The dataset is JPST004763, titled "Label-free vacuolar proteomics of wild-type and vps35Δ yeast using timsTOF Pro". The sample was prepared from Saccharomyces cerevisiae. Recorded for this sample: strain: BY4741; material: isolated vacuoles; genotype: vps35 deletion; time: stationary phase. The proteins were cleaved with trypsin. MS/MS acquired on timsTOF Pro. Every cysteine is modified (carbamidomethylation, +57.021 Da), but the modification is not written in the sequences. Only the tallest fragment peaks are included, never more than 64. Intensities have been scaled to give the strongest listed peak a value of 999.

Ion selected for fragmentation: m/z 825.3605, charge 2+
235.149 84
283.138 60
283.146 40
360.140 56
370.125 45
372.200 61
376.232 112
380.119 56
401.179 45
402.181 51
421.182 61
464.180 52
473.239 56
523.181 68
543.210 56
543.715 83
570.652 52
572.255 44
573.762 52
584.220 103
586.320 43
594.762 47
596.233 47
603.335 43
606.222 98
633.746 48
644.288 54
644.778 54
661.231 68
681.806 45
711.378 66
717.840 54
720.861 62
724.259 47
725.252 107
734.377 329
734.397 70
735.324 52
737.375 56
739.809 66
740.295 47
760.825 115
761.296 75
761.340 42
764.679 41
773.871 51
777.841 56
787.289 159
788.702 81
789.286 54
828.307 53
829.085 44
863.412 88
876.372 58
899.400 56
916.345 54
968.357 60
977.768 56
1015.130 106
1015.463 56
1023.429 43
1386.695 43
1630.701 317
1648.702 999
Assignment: EYAMEYEPEFVSR
Match confidence: 0.90
Could also be: none close
Molecular formula: C74H104N16O25S
Monoisotopic mass: 1648.7079 Da
Bonds covered: 3 of 12
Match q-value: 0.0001
Observed mass: 1648.706 Da
Ions assigned:
y6 734.377
b6 787.289
y12^2+ 760.825
b5-H2O 606.222
y7 863.412
b7 916.345